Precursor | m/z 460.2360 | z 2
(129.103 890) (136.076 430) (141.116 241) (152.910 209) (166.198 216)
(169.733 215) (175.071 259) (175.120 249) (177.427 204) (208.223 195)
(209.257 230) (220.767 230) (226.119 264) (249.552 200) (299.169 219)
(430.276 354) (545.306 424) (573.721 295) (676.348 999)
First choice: DKMDAIAR
Estimated confidence: near certain
Modified residues: none
Share of listed intensity explained: 36%
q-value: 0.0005
Source protein: Calsyntenin-1 (LOC113495942, A0A7E5VQW4)
Species: Trichoplusia ni
Residues the ladder does not order: D1-K2, A5-A7
Peak annotations:
y6: 676.35
y5: 545.31
y4: 430.28
b2-H2O: 226.12
y1: 175.12

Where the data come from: The sample material stems from Trichoplusia ni. The sample: strain: High Five cells; material: purified recombinant human UBR4/KCMF1/CALM1 complex with copurified insect proteins; extract: HisTrap affinity and size-exclusion purification. Enzymatic digestion was performed using Asp-N. MS2 spectra: HCD, acquired on Orbitrap Exploris 480.